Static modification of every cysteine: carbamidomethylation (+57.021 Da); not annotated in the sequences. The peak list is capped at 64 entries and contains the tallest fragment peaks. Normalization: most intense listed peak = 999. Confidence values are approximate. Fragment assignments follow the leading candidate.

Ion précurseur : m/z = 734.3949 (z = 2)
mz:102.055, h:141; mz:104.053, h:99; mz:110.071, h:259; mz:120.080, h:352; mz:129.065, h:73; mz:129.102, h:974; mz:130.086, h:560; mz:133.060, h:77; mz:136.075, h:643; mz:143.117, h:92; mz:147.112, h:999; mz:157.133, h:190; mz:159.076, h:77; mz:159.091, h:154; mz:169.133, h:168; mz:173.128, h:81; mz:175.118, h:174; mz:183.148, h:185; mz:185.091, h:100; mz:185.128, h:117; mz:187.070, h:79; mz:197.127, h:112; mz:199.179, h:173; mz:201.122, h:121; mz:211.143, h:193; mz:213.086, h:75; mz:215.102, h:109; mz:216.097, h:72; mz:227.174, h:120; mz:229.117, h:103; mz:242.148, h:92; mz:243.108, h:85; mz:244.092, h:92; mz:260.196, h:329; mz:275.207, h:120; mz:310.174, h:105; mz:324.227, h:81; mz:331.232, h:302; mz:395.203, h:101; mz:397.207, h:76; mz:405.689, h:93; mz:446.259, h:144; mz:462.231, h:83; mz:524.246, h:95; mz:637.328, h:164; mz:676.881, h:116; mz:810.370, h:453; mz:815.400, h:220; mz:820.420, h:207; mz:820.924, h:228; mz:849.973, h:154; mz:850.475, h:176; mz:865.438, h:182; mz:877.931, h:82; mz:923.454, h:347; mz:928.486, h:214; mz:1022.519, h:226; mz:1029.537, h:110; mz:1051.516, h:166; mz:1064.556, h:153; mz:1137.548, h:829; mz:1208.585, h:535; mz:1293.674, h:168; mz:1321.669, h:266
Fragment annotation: 147.112: y1 +K, 260.196: y2 +L, 331.232: y3 +A, 446.259: y4 +D, 810.370: b7, 405.689: b7++, 923.454: b8 +L, 462.231: b8++, 1022.519: b9 +V, 1137.548: b10 +D, 1208.585: b11 +A, 1321.669: b12 +L, 129.102: y1-H2O, 130.086: y1-NH3, 213.086: a2, 1293.674: a12, 102.055: immonium E
First choice: (-17.03)-QEALRNDLVDALK
Est. probability: 99%
Modifications: cyclisation to pyroglutamate on the N-terminus | Formula: C63H106N18O22 | Calculated monoisotopic mass: 1466.7729 Da | Matched intensity: 48% | Protein match: F-actin-capping protein subunit beta (CAPZB, A0A671TJJ0) | Stretches of unproven order: Q1-D7

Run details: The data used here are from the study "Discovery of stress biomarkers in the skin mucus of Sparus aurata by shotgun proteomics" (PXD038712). Derived from Sparus aurata. Sample conditions: material: skin mucus; treatment: hypoxia. Cleavage enzyme: trypsin. The data come from Q Exactive.